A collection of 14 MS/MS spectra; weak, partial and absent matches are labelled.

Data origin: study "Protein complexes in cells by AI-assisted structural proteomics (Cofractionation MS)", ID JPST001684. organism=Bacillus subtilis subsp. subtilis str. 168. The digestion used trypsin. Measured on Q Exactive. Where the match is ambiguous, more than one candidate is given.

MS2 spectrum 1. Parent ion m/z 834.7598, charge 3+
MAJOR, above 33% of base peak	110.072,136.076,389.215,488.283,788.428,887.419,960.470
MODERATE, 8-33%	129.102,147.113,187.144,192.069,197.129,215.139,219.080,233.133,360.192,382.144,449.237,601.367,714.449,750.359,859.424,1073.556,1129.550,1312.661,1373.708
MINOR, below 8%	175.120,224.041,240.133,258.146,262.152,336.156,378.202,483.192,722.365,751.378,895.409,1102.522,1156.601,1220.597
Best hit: LREMGYHIETSDDQLLIVGGQK [90%]
Calculated monoisotopic mass: 2501.2584 Da; Observed mass: 2501.258 Da
Annotated peaks:
m/z 110.072: imm(H)
m/z 129.102: y1-H2O
m/z 136.076: imm(Y)
m/z 147.113: y1
m/z 258.146: y2-NH3
m/z 389.215: y4
m/z 488.283: y5
m/z 601.367: y6
m/z 714.449: y7
m/z 722.365: a6
m/z 750.359: b6
m/z 859.424: a7
m/z 887.419: b7
m/z 1129.550: b9

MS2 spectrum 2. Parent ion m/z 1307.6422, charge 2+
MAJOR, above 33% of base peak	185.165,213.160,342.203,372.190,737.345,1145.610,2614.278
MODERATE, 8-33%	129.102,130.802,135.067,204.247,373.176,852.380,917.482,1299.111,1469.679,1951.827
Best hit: VLEINPNHEVFQTLQDAFEQDK [90%]
Calculated monoisotopic mass: 2613.2711 Da; Observed mass: 2613.270 Da
Annotated peaks:
m/z 129.102: y1-H2O
m/z 185.165: a2
m/z 213.160: b2
m/z 342.203: b3
m/z 372.190: y3-H2O
m/z 373.176: y3-NH3
m/z 737.345: y6
m/z 852.380: y7
m/z 917.482: b8
m/z 1145.610: b10
m/z 1299.111: parent-NH3(2+)
m/z 1469.679: y12
m/z 2614.278: parent

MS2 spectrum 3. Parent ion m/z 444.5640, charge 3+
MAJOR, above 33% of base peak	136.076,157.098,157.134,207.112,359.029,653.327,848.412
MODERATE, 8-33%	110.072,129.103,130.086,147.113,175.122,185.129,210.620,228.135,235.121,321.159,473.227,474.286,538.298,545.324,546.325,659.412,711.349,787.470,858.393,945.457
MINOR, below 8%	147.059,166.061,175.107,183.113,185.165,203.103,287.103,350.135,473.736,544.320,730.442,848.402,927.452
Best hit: ALTTPHGLGYC[+71.0371]K [90%]
Observed mass: 1330.670 Da
Annotated peaks:
m/z 110.072: imm(H)
m/z 129.103: y1-H2O
m/z 130.086: y1-NH3
m/z 136.076: imm(Y)
m/z 147.113: y1
m/z 157.134: a2
m/z 175.107: internal TT-CO
m/z 185.129: b2
m/z 203.103: internal TT
m/z 228.135: internal GLG
m/z 235.121: internal PH
m/z 321.159: y2
m/z 473.227: y8(2+)
m/z 711.349: y6
m/z 848.412: y7
m/z 945.457: y8

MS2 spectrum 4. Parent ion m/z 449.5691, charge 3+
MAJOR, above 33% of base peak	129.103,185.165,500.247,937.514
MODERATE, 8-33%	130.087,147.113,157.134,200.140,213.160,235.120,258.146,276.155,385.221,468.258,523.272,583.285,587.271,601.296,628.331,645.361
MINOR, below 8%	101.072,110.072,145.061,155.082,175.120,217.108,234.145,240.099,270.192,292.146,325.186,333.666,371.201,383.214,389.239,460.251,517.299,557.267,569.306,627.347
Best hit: RLDDTTQQIEK [99%]
Calculated monoisotopic mass: 1345.6838 Da; Observed mass: 1345.685 Da
Annotated peaks:
m/z 101.072: imm(Q)
m/z 129.103: y1-H2O
m/z 130.087: y1-NH3
m/z 147.113: y1
m/z 258.146: y2-H2O
m/z 270.192: b2
m/z 276.155: y2
m/z 292.146: b5-H2O(2+)
m/z 385.221: b3
m/z 389.239: y3
m/z 500.247: b4
m/z 517.299: y4
m/z 583.285: b5-H2O
m/z 601.296: b5
m/z 627.347: y5-H2O
m/z 628.331: y5-NH3
m/z 645.361: y5

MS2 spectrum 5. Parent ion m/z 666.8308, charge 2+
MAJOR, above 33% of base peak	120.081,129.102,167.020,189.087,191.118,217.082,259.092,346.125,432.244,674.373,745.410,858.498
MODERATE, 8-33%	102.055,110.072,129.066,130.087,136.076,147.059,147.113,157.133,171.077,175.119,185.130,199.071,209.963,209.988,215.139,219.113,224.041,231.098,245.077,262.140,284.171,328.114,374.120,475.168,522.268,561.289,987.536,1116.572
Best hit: TDEEIALEGIDK [99%]
Calculated monoisotopic mass: 1331.6456 Da; Observed mass: 1331.647 Da
Annotated peaks:
m/z 102.055: imm(E)
m/z 129.102: y1-H2O
m/z 130.087: y1-NH3
m/z 147.113: y1
m/z 157.133: internal IA-CO
m/z 185.130: internal IA
m/z 189.087: a2
m/z 199.071: b2-H2O
m/z 217.082: b2
m/z 231.098: internal EE-CO
m/z 245.077: internal DE
m/z 259.092: internal EE
m/z 262.140: y2
m/z 328.114: b3-H2O
m/z 346.125: b3
m/z 374.120: internal DEE
m/z 432.244: y4
m/z 475.168: b4
m/z 561.289: y5
m/z 674.373: y6
m/z 745.410: y7
m/z 858.498: y8
m/z 987.536: y9
m/z 1116.572: y10

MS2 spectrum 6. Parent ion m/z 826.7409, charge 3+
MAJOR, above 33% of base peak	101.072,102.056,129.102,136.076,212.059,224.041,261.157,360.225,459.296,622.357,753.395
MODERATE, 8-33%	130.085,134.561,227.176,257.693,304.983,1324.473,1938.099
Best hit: LLTNEPEQVSDEEQLMYVVNK [90%]
Calculated monoisotopic mass: 2477.1996 Da; Observed mass: 2477.201 Da
Annotated peaks:
m/z 101.072: imm(Q)
m/z 102.056: imm(E)
m/z 129.102: y1-H2O
m/z 130.085: y1-NH3
m/z 136.076: imm(Y)
m/z 227.176: b2
m/z 261.157: y2
m/z 360.225: y3
m/z 459.296: y4
m/z 622.357: y5
m/z 753.395: y6

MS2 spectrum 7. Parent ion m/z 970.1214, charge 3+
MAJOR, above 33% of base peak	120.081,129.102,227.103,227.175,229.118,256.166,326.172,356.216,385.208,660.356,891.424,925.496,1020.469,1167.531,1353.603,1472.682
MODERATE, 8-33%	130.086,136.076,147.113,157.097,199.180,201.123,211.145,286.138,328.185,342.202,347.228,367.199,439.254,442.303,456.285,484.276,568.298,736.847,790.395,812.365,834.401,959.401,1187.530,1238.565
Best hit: GVVEVPEVLEEDM[+15.9949]IDAFEGC[+71.0371]PTDSIK [90%]
Observed mass: 2907.342 Da
Annotated peaks:
m/z 120.081: imm(F)
m/z 129.102: a2
m/z 130.086: y1-NH3
m/z 147.113: y1
m/z 157.097: b2
m/z 201.123: internal SI
m/z 227.103: internal PE
m/z 229.118: internal VE
m/z 256.166: b3
m/z 326.172: internal EVP
m/z 328.185: internal VVE
m/z 342.202: internal EVL
m/z 347.228: y3
m/z 367.199: b4-H2O
m/z 385.208: b4
m/z 439.254: internal PEVL
m/z 456.285: a5
m/z 484.276: b5
m/z 568.298: internal PEVLE
m/z 660.356: y6
m/z 834.401: y7
m/z 891.424: y8
m/z 1020.469: y9
m/z 1167.531: y10
m/z 1238.565: y11
m/z 1353.603: y12

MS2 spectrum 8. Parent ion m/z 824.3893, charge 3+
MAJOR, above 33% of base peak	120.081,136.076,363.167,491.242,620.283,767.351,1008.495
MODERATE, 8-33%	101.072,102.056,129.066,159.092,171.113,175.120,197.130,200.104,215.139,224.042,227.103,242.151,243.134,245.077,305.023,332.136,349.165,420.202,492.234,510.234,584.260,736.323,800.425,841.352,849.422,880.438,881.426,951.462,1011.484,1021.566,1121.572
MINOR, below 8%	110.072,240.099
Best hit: QAYFPEIEDEQLGALFEAAC[+71.0371]R [90%]
Observed mass: 2470.146 Da
Annotated peaks:
m/z 101.072: a1
m/z 102.056: imm(E)
m/z 120.081: imm(F)
m/z 129.066: internal GA
m/z 136.076: imm(Y)
m/z 171.113: internal LG
m/z 175.120: y1
m/z 200.104: b2
m/z 215.139: internal EI-CO
m/z 227.103: internal PE
m/z 242.151: internal QL
m/z 243.134: internal EI
m/z 245.077: internal ED
m/z 332.136: y2-NH3
m/z 349.165: y2
m/z 363.167: b3
m/z 420.202: y3
m/z 491.242: y4
m/z 510.234: b4
m/z 584.260: internal PEIED
m/z 620.283: y5
m/z 736.323: b6
m/z 767.351: y6
m/z 849.422: b7
m/z 880.438: y7
m/z 951.462: y8
m/z 1008.495: y9
m/z 1121.572: y10

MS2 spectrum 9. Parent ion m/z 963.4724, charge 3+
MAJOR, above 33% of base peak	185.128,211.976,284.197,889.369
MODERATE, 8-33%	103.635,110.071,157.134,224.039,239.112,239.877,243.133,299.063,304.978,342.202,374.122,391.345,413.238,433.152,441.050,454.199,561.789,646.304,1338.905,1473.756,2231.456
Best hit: IAVLEVSGTIQDNGDSSSLLGADGYNHR [60%]
Observed mass: 2887.395 Da
Annotated peaks:
m/z 110.071: imm(H)
m/z 157.134: a2
m/z 185.128: b2
m/z 284.197: b3
m/z 342.202: internal VLE
m/z 413.238: internal AVLE
m/z 646.304: y5

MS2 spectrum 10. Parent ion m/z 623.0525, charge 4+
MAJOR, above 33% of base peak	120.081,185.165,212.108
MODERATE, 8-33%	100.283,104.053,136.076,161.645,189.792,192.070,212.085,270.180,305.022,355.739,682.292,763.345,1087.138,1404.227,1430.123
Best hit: LVGLEGFEHQYPDQLSGGMQQR [60%]
Observed mass: 2488.181 Da
Annotated peaks:
m/z 104.053: imm(M)
m/z 120.081: imm(F)
m/z 136.076: imm(Y)
m/z 185.165: a2
m/z 270.180: b3
m/z 763.345: y7

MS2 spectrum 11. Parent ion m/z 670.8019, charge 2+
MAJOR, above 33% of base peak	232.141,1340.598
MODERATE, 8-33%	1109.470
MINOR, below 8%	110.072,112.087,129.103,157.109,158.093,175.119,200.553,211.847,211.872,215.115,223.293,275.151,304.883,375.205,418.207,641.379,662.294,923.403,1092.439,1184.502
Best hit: RYSWNSEADGR [90%]
Calculated monoisotopic mass: 1339.5905 Da; Observed mass: 1339.589 Da
Annotated peaks:
m/z 112.087: imm(R-NH3)
m/z 157.109: y1-H2O
m/z 158.093: y1-NH3
m/z 175.119: y1
m/z 215.115: y2-NH3
m/z 232.141: y2
m/z 418.207: y4
m/z 662.294: parent-NH3(2+)
m/z 923.403: b7
m/z 1092.439: b9-NH3
m/z 1109.470: b9
m/z 1184.502: y10
m/z 1340.598: parent

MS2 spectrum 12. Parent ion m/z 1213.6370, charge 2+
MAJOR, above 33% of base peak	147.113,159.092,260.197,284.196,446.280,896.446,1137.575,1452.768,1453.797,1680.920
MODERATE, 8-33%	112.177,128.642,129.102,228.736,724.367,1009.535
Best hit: IGLAGTSM(ox)GGITTLGALTAYDWIK [90%]
Calculated monoisotopic mass: 2425.2563 Da; Observed mass: 2425.259 Da
Annotated peaks:
m/z 129.102: y1-H2O
m/z 147.113: y1
m/z 159.092: imm(W)
m/z 260.197: y2
m/z 284.196: b3
m/z 446.280: y3
m/z 724.367: y5
m/z 896.446: y7
m/z 1009.535: y8
m/z 1137.575: y10
m/z 1452.768: y13

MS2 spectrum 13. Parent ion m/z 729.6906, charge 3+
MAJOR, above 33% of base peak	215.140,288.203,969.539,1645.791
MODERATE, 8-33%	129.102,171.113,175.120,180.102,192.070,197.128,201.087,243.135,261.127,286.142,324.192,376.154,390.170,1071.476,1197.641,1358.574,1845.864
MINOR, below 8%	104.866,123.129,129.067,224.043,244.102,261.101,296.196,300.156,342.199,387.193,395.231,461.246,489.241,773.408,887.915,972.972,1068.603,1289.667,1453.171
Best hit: EIVAEPC[+71.0371]TDEDRELLDLR [90%]
Observed mass: 2186.050 Da
Annotated peaks:
m/z 171.113: internal VA
m/z 175.120: y1
m/z 201.087: internal AE
m/z 215.140: a2
m/z 243.135: b2
m/z 288.203: y2
m/z 300.156: internal VAE
m/z 324.192: b3-H2O
m/z 342.199: b3
m/z 395.231: b4-H2O
m/z 887.915: y14(2+)
m/z 972.972: y16(2+)
m/z 1645.791: y13
m/z 1845.864: y15

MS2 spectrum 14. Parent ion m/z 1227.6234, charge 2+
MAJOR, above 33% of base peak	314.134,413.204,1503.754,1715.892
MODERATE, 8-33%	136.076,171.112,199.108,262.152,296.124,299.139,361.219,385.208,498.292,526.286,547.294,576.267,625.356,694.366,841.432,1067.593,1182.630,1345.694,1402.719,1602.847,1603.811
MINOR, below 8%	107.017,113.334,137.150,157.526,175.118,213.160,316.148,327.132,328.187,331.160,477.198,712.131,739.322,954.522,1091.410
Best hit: YYPTDVLVTGYDIIFFWVSR [99%]
Calculated monoisotopic mass: 2453.2307 Da; Observed mass: 2453.232 Da
Annotated peaks:
m/z 136.076: imm(Y)
m/z 171.112: internal PT-CO
m/z 175.118: y1
m/z 199.108: internal PT
m/z 213.160: internal VL
m/z 262.152: y2
m/z 296.124: internal PTD-H2O
m/z 299.139: a2
m/z 314.134: internal PTD
m/z 316.148: internal TDV
m/z 327.132: b2
m/z 328.187: internal DVL
m/z 361.219: y3
m/z 413.204: internal PTDV
m/z 477.198: internal YPTD
m/z 526.286: internal PTDVL
m/z 547.294: y4
m/z 625.356: internal PTDVLV
m/z 694.366: y5
m/z 739.322: b6
m/z 841.432: y6
m/z 954.522: y7
m/z 1067.593: y8
m/z 1182.630: y9
m/z 1345.694: y10
m/z 1402.719: y11
m/z 1503.754: y12
m/z 1602.847: y13
m/z 1715.892: y14